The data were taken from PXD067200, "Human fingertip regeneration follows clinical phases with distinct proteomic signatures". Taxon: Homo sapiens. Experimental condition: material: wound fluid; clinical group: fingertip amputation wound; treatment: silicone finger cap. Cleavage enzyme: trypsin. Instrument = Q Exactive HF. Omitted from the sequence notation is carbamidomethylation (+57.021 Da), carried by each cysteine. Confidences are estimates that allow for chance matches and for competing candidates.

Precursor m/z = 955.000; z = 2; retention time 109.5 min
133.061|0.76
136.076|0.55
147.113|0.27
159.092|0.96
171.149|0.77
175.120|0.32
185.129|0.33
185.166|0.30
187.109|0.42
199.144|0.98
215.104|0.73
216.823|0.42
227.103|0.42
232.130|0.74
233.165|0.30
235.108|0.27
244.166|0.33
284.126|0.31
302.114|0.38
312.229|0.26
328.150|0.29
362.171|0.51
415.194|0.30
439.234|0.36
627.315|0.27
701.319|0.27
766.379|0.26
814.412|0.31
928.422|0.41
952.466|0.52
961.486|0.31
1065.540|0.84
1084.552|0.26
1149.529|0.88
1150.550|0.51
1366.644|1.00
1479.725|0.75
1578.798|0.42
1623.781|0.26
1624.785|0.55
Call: KYFPETWIWDLVVVN
Reliability: 0.99
PTMs: none
Monoisotopic mass: 1907.9822 Da
Explained intensity: 61%
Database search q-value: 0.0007
Protein match: Alpha-2-macroglobulin (A2M, P01023)
Position in protein: 733-747
Species: Homo sapiens
Measured neutral mass: 1907.985 Da
Specificity: one end was not made by the enzyme
Peak identities:
133.061  y1
136.076  imm. Y
159.092  imm. W
171.149  int. VV-CO
199.144  int. VV
215.104  y2-NH3
227.103  int. PE
232.130  y2
302.114  int. WD
312.229  int. LVV
328.150  int. PET
415.194  int. IWD
439.234  b3
627.315  int. PETWI
766.379  b6
952.466  b7
1065.540  b8
1366.644  b10
1479.725  b11
1578.798  b12